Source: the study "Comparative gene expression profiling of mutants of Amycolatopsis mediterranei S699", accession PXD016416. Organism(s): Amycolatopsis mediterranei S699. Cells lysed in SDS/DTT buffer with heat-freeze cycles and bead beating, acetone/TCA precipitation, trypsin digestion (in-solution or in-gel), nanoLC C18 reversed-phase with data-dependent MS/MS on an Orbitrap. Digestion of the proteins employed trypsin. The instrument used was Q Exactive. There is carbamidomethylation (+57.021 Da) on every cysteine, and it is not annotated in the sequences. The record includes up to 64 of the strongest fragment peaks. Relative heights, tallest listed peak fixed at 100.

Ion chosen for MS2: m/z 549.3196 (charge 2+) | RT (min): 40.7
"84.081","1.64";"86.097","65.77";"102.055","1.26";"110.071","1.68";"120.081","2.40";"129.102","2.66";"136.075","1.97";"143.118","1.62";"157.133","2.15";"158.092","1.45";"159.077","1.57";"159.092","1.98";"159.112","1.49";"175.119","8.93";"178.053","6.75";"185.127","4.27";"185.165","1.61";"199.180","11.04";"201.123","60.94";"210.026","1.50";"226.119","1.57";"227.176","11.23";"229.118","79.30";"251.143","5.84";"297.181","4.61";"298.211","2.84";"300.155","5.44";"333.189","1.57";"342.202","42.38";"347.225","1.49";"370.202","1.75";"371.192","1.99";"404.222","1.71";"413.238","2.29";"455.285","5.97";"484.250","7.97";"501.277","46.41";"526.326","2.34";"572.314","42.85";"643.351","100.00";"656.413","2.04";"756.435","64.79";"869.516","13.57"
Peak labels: [(175.119, "y1"), (333.189, "y3"), (404.222, "y4"), (501.277, "y5"), (251.143, "y5++"), (572.314, "y6"), (643.351, "y7"), (756.435, "y8"), (869.516, "y9"), (229.118, "b2"), (342.202, "b3"), (455.285, "b4"), (526.326, "b5"), (158.092, "y1-NH3"), (484.250, "y5-NH3"), (201.123, "a2"), (157.133, "internal-LA-CO"), (159.077, "internal-GT"), (185.127, "internal-LA"), (199.180, "internal-LL-CO"), (226.119, "internal-PAG"), (227.176, "internal-LL"), (298.211, "internal-LLA"), (86.097, "imm L/I")]
Suggested sequence: DLLLAAPAGTR (prob. 99%)
Modified residues: none | Elemental formula: C48H84N14O15 | Calculated mass: 1096.6241 Da | Precursor mass error: +0.5 ppm | Cleavages seen: 8 of 10 | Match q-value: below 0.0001 | Protein match: Transcriptional accessory protein (RAM_07875, A0A9R0U717) | Organism: Amycolatopsis mediterranei | Observed mass: 1096.625 Da | Order not shown by the fragments: D1-L2, G9-T10